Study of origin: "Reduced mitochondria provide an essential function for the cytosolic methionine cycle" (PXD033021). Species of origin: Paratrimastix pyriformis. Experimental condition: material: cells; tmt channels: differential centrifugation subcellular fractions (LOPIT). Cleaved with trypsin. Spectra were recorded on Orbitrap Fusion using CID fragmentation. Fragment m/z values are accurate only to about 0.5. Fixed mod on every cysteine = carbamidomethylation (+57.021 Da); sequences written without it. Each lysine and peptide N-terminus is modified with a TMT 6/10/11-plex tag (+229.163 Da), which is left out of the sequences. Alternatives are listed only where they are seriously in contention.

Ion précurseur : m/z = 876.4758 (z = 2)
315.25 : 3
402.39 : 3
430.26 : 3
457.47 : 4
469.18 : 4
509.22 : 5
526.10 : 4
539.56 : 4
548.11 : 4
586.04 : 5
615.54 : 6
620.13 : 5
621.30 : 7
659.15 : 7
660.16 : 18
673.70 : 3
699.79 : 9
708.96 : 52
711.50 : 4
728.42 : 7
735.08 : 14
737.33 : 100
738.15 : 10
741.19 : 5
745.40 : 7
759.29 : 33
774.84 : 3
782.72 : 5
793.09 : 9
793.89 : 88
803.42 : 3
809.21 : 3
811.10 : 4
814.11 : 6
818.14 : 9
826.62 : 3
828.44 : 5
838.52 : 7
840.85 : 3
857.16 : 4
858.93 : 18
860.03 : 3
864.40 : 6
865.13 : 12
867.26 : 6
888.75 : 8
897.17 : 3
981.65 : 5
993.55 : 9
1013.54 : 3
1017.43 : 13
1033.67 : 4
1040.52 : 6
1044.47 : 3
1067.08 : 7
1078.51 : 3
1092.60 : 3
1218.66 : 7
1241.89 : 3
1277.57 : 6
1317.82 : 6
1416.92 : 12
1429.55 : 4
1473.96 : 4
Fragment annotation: {"735.08": "y7", "864.40": "y8", "993.55": "y9", "759.29": "b5", "888.75": "b6", "1017.43": "b7", "1416.92": "b11", "660.16": "b4 or y6-H2O"}
Putative peptide: GLLFVEEGDQVGLF
Reliability: confident
Calculated mass: 1750.9344 Da; Error: +1.5 ppm; Matched intensity: 18%; Cleavages seen: 4 of 13; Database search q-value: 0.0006; From protein: Vacuolar protein sorting-associated protein 11 homolog (PAPYR_4711, A0ABQ8UJK0); Taxon: Paratrimastix pyriformis; Specificity: one end was not made by the enzyme